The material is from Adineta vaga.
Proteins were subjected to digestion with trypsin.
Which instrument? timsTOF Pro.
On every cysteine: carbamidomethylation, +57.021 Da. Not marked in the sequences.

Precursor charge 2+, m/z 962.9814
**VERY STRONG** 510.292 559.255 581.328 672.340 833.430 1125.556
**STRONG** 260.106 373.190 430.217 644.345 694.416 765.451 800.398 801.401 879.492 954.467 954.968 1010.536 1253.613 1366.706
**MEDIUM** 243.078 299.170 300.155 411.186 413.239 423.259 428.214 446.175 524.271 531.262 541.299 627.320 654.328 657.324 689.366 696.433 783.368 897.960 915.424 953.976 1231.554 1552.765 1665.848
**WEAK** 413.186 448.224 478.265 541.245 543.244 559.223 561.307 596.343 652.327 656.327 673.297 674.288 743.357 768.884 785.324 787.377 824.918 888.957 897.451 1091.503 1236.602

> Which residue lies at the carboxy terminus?
Lysine, symbol K.

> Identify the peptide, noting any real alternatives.
MQIGELQDMNALASYLK
Reliability: confident

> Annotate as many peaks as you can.
ion	m/z
b2-NH3	243.078
b2	260.106
internal QIG	299.170
internal IGE	300.155
b3	373.190
b4-NH3	413.186
internal IGEL	413.239
y3	423.259
internal QIGE	428.214
b4	430.217
y4	510.292
a5	531.262
b5-H2O	541.245
b5	559.255
y5	581.328
y11(2+)	627.320
a6	644.345
b6-H2O	654.328
b6	672.340
y6	694.416
y7	765.451
b7-NH3	783.368
b7	800.398
y15-NH3(2+)	824.918
y15(2+)	833.430
y8	879.492
y16-NH3(2+)	888.957
y16(2+)	897.451
b8	915.424
precursor-H2O(2+)	953.976
precursor-NH3(2+)	954.467
precursor-NH3(2+) 13C	954.968
y9	1010.536
y10	1125.556
b11	1231.554
y11-NH3	1236.602
y11	1253.613
y12	1366.706
y14	1552.765
y15	1665.848

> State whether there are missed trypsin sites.
The peptide contains none.

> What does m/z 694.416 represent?
The ion at m/z 694.416 is y6, corresponding to the last 6 residues (LASYLK), charge 1+.